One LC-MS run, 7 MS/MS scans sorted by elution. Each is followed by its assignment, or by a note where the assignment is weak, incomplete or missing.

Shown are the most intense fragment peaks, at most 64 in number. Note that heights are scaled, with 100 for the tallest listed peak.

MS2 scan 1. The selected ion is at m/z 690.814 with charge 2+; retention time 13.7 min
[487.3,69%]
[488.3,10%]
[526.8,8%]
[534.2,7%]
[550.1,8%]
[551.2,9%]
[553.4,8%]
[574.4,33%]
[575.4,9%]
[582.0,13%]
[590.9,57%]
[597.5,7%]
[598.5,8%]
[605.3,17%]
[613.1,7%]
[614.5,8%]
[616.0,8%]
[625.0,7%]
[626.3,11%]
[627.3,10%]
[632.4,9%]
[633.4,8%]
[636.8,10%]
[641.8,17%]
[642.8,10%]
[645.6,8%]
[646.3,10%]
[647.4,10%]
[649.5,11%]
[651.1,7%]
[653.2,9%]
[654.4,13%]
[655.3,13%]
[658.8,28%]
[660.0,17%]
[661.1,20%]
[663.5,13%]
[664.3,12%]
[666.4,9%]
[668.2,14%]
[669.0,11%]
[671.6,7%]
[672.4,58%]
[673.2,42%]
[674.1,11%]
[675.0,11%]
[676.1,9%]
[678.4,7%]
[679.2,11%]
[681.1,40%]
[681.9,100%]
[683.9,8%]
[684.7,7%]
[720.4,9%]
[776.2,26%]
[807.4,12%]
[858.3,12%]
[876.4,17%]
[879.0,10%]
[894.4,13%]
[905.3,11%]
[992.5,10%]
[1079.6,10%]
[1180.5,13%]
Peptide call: SITSSEDSSPSQR
Probability: 0.99
Other possibilities: n/a
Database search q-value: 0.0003
Ions assigned: precursor-H2O(2+) 681.9; y4 487.3; y11(2+) 590.9; y5 574.4; y7 776.2; b6 605.3; b9-H2O 876.4; y11 1180.5; b9 894.4; b8 807.4; y8 905.3; y10 1079.6; y4 isotope 488.3; y9 992.5; b7 720.4; y5 isotope 575.4

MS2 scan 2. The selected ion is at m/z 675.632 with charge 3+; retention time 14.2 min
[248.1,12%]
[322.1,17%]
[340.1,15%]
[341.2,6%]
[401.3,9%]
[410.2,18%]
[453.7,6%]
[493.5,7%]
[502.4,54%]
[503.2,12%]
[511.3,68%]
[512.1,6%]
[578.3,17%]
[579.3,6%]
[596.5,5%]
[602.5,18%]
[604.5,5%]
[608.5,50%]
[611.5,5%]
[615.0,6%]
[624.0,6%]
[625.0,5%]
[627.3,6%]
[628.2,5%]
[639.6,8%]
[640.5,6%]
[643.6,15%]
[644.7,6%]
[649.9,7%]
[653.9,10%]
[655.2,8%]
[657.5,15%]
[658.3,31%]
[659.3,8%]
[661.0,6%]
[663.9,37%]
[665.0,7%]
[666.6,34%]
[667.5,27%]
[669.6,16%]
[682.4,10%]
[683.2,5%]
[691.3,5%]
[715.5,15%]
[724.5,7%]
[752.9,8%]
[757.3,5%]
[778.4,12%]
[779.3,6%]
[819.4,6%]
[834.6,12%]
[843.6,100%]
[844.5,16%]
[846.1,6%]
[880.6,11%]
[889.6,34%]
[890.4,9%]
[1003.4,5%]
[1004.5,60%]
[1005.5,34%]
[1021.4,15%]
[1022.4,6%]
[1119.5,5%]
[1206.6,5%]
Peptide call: SDHPSSAHSDPESLGGTDTK
Probability: 0.99
Other possibilities: n/a
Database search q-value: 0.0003
Ions assigned: y17(2+) 843.6; b10(2+) 511.3; y10 1004.5; y18(3+) 608.5; b18(2+) 889.6; y10 isotope 1005.5; b8(2+) 410.2; b3-H2O 322.1; y6 578.3; precursor-H2O(3+) 669.6; b3 340.1; b10 1021.4; b14-H2O(2+) 715.5; y8 778.4; y2 248.1; b18-H2O(2+) 880.6; b7 682.4; b8-H2O(2+) 401.3; b15(2+) 752.9; b14(2+) 724.5; b10 isotope 1022.4; b8 819.4; b9(2+) 453.7; y8 isotope 779.3; y6 isotope 579.3; y7 691.3; y12 1206.6; b10-H2O 1003.4; y11 1119.5; b7 isotope 683.2

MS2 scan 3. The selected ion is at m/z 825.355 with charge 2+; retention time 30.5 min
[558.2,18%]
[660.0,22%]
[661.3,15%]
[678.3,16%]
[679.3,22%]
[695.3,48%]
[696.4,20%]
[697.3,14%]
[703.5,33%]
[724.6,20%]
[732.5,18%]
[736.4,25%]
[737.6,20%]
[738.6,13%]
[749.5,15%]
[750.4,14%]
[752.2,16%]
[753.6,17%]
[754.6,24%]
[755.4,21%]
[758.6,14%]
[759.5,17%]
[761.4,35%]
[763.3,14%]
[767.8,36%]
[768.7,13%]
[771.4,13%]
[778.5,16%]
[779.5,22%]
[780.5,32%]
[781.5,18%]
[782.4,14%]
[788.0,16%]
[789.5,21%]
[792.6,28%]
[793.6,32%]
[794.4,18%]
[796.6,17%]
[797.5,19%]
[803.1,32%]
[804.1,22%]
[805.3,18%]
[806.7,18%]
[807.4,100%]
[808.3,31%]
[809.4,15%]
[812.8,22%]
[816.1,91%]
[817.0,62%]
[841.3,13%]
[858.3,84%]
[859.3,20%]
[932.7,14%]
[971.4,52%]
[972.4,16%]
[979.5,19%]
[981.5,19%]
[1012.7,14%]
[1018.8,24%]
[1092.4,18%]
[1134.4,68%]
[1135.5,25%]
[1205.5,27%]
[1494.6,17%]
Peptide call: DESLAYIYHC[Carbamidomethyl]QNH
Probability: 0.99
Other possibilities: n/a
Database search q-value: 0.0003
Ions assigned: precursor-H2O(2+) 816.1; y6 858.3; y8 1134.4; y7 971.4; y5 695.3; y12(2+) 767.8; y11(2+) 703.5; y9 1205.5; y8 isotope 1135.5; y10(2+) 660.0; b6 679.3; y6 isotope 859.3; y5 isotope 696.4; y4 558.2; b9 1092.4; b12 1494.6; y7 isotope 972.4; y6-NH3 841.3

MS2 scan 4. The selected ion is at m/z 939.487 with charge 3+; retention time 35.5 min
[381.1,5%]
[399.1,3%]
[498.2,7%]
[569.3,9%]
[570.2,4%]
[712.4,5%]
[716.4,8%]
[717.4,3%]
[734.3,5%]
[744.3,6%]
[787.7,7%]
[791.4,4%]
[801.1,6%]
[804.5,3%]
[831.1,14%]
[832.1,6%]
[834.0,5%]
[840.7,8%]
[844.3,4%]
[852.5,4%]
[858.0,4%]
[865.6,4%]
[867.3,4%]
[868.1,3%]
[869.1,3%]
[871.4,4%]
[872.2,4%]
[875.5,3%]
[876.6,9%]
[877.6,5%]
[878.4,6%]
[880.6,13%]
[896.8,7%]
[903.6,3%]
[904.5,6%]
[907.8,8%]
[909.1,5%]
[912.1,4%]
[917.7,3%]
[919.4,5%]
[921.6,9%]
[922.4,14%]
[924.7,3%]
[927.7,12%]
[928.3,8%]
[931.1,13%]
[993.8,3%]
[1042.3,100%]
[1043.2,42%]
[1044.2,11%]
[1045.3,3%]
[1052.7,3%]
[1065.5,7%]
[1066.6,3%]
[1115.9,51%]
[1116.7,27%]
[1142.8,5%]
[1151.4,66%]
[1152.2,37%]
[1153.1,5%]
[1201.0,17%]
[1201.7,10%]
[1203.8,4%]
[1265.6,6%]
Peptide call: EGTEVAFPLLVSHRSQPQQPSQPQR
Probability: 0.99
Other possibilities: n/a
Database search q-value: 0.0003
Ions assigned: y18(2+) 1042.3; y20(2+) 1151.4; y19(2+) 1115.9; y21(2+) 1201.0; y14(2+) 831.1; y15(2+) 880.6; b16(2+) 876.6; b6-H2O 569.3; y16-H2O(2+) or y16-NH3(2+) 928.3; b7-H2O 716.4; b5-H2O 498.2; y9 1065.5; b7 734.3; y6 712.4; b6-H2O isotope 570.2; b7-H2O isotope 717.4; y9 isotope 1066.6

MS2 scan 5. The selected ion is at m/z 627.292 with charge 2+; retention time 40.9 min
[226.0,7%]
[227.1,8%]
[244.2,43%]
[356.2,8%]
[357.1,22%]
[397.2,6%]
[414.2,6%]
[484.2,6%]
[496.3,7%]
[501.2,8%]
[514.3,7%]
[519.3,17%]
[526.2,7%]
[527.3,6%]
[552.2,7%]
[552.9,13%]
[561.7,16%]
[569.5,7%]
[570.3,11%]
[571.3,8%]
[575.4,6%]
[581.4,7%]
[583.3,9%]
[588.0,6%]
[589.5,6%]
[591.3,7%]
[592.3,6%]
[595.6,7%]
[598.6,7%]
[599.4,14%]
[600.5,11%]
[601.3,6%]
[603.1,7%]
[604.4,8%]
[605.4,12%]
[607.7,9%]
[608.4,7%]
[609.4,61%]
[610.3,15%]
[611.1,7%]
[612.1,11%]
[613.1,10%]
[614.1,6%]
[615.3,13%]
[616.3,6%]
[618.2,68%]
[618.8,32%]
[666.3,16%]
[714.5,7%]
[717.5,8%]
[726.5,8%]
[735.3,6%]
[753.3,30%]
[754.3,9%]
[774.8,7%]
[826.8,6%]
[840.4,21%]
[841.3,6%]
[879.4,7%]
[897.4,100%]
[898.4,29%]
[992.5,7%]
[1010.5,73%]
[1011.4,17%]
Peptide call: DQLGSSFYSHL
Probability: 0.99
Other possibilities: n/a
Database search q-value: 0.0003
Ions assigned: y8 897.4; y9 1010.5; precursor-H2O(2+) 618.2; b2 244.2; y6 753.3; b8 898.4; b3 357.1; y7 840.4; y9 isotope 1011.4; y4 519.3; y5 666.3; b6-H2O 570.3; y6 isotope 754.3; y3 356.2; b2-NH3 227.1; b5 501.2; b2-H2O 226.0; y8-H2O 879.4; y9-H2O 992.5; y7 isotope 841.3; b4 414.2; b4-NH3 397.2; b5-NH3 484.2

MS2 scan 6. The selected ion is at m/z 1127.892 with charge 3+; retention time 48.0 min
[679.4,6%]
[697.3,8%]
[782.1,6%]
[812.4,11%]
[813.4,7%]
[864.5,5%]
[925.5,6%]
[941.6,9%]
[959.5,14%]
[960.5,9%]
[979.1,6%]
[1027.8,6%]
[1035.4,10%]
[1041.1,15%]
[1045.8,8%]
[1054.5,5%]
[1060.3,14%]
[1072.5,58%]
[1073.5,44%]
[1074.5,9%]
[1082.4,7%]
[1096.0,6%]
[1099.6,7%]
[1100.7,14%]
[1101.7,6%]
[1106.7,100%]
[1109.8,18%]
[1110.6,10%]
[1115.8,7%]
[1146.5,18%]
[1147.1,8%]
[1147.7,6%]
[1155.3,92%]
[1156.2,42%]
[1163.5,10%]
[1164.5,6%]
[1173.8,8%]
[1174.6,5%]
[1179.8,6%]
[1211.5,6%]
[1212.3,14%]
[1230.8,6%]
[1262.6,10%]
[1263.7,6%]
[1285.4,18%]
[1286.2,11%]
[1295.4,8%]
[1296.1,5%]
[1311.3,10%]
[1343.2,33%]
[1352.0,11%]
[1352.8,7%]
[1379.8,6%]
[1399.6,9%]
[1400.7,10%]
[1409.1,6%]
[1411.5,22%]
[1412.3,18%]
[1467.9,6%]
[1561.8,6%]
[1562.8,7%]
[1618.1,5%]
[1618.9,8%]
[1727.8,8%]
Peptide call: FLGELHDFIPGTSGYLAYHVQNEINM[Oxidation]SAIK with an M+1 precursor
Probability: 0.75
Other possibilities: FLGELHDFIPGTSGYLAYHVQ[Deamidated]NEINM[Oxidation]SAIK (confidence 0.05); something else (confidence 0.20)
Ions assigned, assuming the first: y20(2+) 1106.7; y21(2+) 1155.3; b9 1072.5; b9 isotope 1073.5; y25(2+) 1411.5; y10-NH3 1146.5; y23(2+) 1285.4; b20(2+) 1109.8; y28(3+) or b28(3+) 1041.1; b19(2+) 1060.3; b8 959.5; b20-H2O(2+) 1100.7; b7 812.4; b24(2+) 1352.0; y10 1163.5; y9 1035.4; y11 1262.6; y12 1399.6; b8 isotope 960.5; b23(2+) 1295.4; b21(2+) 1173.8; b6 697.3; y13 1562.8; b7 isotope 813.4; y11 isotope 1263.7; y22(2+) 1211.5; y13(2+) 782.1; y26(2+) 1467.9; b22(2+) 1230.8; b9-H2O 1054.5

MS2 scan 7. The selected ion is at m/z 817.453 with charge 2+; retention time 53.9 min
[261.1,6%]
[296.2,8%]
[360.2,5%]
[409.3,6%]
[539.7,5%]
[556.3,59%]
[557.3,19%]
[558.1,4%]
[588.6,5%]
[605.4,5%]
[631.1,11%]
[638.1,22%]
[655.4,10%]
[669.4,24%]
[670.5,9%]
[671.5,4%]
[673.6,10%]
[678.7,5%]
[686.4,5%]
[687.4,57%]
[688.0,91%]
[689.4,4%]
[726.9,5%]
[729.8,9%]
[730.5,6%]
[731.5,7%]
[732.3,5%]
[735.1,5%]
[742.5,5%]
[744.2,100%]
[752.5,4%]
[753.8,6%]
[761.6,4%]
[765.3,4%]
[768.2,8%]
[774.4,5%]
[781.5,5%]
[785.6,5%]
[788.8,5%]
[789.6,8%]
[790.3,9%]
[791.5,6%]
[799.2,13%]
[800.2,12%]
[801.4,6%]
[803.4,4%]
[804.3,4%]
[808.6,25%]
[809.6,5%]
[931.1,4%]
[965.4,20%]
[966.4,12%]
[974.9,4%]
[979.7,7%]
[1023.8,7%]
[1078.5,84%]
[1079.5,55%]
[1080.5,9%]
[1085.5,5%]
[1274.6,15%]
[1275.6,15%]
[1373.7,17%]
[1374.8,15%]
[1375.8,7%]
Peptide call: RQQELYFLPVVIE
Probability: 0.99
Other possibilities: n/a
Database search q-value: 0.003
Ions assigned: b12(2+) 744.2; b8 1078.5; y5 556.3; b11(2+) 687.4; b8 isotope 1079.5; precursor-H2O(2+) 808.6; y6 669.4; b10(2+) 638.1; b7 965.4; y5 isotope 557.3; b11 1373.7; b11 isotope 1374.8; b10 1274.6; b10 isotope 1275.6; b7 isotope 966.4; b5 655.4; y6 isotope 670.5; y8 979.7; y2 261.1; y3 360.2

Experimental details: Conditions of this sample: run type: standard; material: synthetic tryptic peptide pool. Spectra from Orbitrap Fusion ETD, fragmentation method CID. Fragments were measured at unit resolution, so match them within 0.5 m/z. No biological sample was used; the peptides were synthesised.